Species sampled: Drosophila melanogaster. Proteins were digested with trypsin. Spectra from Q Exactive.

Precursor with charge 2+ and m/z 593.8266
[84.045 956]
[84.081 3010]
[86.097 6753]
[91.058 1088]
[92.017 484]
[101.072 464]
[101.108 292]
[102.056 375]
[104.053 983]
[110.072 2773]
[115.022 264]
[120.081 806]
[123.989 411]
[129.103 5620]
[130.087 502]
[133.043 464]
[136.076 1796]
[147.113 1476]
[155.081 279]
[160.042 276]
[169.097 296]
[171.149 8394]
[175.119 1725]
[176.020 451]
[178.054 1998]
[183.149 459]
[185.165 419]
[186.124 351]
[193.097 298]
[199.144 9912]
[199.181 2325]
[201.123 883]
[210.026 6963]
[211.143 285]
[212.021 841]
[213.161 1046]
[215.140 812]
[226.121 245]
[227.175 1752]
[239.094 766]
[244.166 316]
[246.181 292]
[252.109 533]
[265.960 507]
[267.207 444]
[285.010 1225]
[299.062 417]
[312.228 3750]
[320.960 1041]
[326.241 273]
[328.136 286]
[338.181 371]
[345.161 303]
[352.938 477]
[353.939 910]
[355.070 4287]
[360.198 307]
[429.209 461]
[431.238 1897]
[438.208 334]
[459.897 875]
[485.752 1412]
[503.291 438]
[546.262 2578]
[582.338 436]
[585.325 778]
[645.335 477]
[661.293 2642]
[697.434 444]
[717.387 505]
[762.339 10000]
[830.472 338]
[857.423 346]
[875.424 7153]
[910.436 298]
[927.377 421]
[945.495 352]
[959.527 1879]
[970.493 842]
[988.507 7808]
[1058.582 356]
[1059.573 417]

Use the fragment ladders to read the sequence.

Precursor at m/z 593.8266 and 2+, hence neutral mass 1185.639 Da.

Beginning at water plus a proton (19.018), read the y ions from the C-terminus:
y1 175.119: +156.101 = R
y3 360.198: +185.079 = a gap that may be A + N, or G + Q (this step gives no order)
y4 431.238: +71.040 = A
y5 546.262: +115.024 = D
y6 661.293: +115.031 = D
y7 762.339: +101.046 = T
y8 875.424: +113.085 = L/I
y9 988.507: +113.083 = L/I
Going from the last y ion to the whole peptide (MH+): 198.14 = a gap consistent with V + V

Reading the b ions from the N-terminus, with a proton (1.007) as the start:
b2 199.144: +198.137 = a gap consistent with V + V
b3 312.228: +113.084 = L/I

Partial sequence: {198.137}LLTDDA{185.079}R. L = Leu or Ile.

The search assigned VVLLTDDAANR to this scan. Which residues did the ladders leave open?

Gap 198.137 -> VV (198.137)
Gap 185.079 -> AN (185.080)
The peptide's calculated mass is 1185.635 Da.

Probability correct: 0.99
Assignments:
| m/z | ion |
|---|---|
| 762.339 | y7 |
| 199.144 | b2 |
| 171.149 | a2 |
| 988.507 | y9 |
| 875.424 | y8 |
| 86.097 | imm(L/I) |
| 312.228 | b3 |
| 661.293 | y6 |
| 546.262 | y5 |
| 199.181 | int(LL-CO) |
| 431.238 | y4 |
| 227.175 | int(LL) |
| 175.119 | y1 |
| 485.752 | y9-H2O^2+ |
| 213.161 | int(VL) |
| 970.493 | y9-H2O |
| 215.140 | int(LT) |
| 429.209 | y8-H2O^2+ |
| 185.165 | int(VL-CO) |
| 857.423 | y8-H2O |
| 438.208 | y8^2+ |
| 360.198 | y3 |
| 326.241 | int(VLL) |